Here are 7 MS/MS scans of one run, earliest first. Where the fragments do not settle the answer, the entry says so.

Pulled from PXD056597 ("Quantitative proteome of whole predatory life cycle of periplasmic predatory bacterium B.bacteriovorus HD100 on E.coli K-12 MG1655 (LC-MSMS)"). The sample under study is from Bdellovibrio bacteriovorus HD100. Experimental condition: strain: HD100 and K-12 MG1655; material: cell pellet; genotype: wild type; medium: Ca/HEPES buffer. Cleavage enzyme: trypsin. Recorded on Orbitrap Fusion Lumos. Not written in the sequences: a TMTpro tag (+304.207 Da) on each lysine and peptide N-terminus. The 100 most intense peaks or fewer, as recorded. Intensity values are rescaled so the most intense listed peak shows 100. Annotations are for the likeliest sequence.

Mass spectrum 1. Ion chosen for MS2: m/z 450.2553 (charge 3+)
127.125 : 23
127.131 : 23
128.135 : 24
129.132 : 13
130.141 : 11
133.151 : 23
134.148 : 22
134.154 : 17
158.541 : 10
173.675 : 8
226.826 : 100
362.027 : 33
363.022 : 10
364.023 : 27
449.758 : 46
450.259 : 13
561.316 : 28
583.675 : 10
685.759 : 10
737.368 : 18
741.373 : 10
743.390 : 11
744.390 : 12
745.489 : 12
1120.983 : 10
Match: no peptide assigned
Precursor neutral mass: 1347.744 Da

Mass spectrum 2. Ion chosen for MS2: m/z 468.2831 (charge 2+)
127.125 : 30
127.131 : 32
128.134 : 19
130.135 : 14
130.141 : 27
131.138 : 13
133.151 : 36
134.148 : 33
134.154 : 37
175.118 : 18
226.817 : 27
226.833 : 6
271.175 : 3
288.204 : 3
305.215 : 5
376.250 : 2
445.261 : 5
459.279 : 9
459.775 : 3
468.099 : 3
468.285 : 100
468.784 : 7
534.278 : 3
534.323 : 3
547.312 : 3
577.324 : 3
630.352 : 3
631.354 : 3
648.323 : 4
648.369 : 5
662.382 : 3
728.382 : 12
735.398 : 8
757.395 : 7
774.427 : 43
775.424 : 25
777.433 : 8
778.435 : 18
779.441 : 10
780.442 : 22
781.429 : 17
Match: unidentified
Precursor neutral mass: 934.552 Da

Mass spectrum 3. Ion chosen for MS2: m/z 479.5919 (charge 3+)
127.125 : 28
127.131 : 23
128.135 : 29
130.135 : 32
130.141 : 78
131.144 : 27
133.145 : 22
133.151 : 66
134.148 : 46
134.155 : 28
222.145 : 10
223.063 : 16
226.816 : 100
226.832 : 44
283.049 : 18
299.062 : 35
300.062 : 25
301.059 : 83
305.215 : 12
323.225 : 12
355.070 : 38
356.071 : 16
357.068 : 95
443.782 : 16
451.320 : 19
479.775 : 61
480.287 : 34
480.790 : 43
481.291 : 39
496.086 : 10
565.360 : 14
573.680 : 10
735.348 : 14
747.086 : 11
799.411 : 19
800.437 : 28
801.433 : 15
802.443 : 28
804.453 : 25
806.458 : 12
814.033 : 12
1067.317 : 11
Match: no reliable match
Precursor neutral mass: 1435.754 Da

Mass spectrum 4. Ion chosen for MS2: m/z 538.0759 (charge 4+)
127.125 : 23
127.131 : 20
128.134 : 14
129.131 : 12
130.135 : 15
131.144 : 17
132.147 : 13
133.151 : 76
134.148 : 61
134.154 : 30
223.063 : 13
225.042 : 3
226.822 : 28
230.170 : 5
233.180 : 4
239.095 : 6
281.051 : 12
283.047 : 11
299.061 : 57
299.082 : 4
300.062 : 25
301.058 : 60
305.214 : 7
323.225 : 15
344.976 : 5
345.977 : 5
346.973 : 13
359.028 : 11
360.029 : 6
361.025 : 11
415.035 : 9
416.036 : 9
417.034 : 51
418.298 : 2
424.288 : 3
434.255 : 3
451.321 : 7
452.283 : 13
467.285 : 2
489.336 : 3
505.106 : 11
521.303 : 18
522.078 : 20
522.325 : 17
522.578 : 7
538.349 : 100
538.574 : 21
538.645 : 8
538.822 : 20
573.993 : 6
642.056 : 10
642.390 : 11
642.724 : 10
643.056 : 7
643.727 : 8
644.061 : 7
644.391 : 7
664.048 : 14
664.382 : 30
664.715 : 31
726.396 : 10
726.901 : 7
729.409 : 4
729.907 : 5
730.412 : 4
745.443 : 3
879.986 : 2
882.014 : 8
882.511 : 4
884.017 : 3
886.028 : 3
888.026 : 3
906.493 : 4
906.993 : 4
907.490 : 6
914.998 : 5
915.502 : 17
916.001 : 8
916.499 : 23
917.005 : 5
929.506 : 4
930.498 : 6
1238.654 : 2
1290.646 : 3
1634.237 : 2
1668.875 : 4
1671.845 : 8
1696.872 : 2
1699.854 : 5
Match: no peptide assigned
Precursor neutral mass: 2148.274 Da

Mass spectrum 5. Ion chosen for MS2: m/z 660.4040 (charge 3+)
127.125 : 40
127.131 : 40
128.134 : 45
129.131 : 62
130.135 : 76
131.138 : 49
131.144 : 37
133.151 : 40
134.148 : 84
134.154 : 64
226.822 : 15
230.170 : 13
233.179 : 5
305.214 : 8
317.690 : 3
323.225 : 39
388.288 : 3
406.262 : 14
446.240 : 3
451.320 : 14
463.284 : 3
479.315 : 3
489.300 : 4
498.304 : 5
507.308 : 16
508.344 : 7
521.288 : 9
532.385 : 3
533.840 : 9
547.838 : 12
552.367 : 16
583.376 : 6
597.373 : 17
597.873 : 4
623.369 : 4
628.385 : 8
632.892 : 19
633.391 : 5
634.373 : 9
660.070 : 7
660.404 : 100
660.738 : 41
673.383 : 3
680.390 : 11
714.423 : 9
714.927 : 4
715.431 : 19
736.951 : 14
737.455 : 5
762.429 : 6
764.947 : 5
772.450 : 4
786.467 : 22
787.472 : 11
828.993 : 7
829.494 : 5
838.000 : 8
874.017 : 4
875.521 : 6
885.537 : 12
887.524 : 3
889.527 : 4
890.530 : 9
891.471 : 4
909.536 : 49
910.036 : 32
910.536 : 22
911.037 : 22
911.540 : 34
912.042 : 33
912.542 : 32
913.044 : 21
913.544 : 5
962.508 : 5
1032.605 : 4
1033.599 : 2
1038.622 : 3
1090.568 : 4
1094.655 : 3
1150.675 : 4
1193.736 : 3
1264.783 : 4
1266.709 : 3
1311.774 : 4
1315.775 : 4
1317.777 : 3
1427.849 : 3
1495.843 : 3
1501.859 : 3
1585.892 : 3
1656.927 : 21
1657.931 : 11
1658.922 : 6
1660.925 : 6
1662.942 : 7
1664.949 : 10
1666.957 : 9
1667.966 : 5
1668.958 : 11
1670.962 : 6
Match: no peptide assigned
Precursor neutral mass: 1978.190 Da

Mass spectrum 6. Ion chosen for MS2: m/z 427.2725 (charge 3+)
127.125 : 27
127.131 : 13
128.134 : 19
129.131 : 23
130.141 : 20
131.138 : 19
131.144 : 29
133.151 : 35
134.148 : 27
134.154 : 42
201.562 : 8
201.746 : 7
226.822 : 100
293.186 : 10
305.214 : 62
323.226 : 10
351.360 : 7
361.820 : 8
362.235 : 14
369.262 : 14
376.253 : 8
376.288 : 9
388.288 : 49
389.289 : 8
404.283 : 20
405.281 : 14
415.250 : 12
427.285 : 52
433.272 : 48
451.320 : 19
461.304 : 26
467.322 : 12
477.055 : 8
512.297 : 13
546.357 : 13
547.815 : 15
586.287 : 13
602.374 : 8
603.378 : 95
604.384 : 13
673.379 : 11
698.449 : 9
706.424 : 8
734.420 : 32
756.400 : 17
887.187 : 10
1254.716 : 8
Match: none found
Precursor neutral mass: 1278.796 Da

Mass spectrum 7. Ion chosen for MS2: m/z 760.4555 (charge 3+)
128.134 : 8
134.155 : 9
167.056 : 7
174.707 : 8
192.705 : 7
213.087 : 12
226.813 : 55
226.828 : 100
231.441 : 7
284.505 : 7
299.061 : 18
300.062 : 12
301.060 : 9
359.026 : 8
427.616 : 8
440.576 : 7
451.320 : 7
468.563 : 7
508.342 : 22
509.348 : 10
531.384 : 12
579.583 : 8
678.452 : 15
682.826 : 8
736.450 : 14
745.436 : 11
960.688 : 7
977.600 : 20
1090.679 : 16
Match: none found
Precursor neutral mass: 2278.345 Da